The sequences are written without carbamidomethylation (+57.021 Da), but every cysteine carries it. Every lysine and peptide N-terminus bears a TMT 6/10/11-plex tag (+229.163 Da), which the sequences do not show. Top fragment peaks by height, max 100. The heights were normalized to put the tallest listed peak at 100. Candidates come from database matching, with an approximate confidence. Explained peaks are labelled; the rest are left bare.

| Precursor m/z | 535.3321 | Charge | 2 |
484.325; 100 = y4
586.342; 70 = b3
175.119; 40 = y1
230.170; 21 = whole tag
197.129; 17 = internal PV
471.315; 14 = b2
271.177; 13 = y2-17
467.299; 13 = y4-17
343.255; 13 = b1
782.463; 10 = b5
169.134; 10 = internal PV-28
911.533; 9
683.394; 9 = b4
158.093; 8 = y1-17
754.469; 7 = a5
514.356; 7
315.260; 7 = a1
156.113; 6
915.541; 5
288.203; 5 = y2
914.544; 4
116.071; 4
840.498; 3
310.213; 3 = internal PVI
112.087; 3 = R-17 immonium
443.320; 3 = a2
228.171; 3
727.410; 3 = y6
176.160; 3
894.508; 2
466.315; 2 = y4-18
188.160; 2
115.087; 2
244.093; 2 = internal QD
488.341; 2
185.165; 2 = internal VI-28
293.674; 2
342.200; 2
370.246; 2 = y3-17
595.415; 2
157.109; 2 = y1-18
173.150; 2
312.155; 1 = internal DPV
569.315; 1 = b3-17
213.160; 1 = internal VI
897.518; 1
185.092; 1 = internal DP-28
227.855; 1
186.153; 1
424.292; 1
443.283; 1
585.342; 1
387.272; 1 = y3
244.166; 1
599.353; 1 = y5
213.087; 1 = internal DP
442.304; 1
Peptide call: LQDPVIR (prob. 0.99)
Chemical formula: C45[13C]4H85N12[15N]O13
Monoisotopic mass: 1068.6494 Da
Cleavages seen: 6 of 6
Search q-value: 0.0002

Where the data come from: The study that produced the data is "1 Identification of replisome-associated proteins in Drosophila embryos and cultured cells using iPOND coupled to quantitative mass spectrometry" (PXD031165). Sample: Drosophila melanogaster. Recorded for this sample: extract: iPOND streptavidin pull-down of EdU-labelled nascent chromatin; multiplexed conditions: EdU pulse and thymidine chase replicates. Enzyme: trypsin. Fragmented using HCD.